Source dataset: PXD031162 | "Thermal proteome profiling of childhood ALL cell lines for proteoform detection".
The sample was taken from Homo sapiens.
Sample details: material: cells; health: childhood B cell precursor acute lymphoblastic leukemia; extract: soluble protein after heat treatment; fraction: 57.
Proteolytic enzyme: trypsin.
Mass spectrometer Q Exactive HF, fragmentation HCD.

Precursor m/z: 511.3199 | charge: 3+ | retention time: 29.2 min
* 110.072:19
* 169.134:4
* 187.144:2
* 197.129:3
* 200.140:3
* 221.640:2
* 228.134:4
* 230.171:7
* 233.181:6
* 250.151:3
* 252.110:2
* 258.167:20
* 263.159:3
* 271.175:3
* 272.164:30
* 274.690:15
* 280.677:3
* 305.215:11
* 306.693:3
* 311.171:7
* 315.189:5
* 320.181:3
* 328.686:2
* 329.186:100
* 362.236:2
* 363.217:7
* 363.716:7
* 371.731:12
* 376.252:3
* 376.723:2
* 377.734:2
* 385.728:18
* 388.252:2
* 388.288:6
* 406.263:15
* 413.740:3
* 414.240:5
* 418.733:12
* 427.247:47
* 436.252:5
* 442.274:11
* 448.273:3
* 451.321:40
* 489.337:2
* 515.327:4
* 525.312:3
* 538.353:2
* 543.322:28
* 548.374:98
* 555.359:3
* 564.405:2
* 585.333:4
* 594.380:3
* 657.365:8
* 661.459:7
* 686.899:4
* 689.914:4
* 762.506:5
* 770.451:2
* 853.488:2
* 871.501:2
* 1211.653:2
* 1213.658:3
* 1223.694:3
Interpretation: (tmtpro)-THNLTLPK(tmtpro)
Est. probability: 99%
Calculated monoisotopic mass: 1530.9379 Da
Error: -0.0 ppm
Bond coverage: 7 of 7
Source protein: Intermembrane lipid transfer protein VPS13C (VPS13C, Q709C8)
Species: Homo sapiens
Termini: one end was not made by the enzyme
Identified fragments:
b3++ 329.19
y2+ 548.37
b5-H2O++ 427.25
y1+ 451.32
b2++ 272.16
b2+ 543.32
imm(H) 110.07
b4++ 385.73
y2++ 274.69
b1+ 406.26
cleaved tag 305.22
b3+ 657.37
y3+ 661.46
y4+ 762.51
b5++ 436.25
a2+ 515.33
int(NL) 228.13
int(NL-CO) 200.14
b2-H2O+ 525.31
b3-H2O++ 320.18
b2-H2O++ 263.16
b5-H2O+ 853.49
b4+ 770.45
b5+ 871.50
int(HN) 252.11
b4-H2O++ 376.72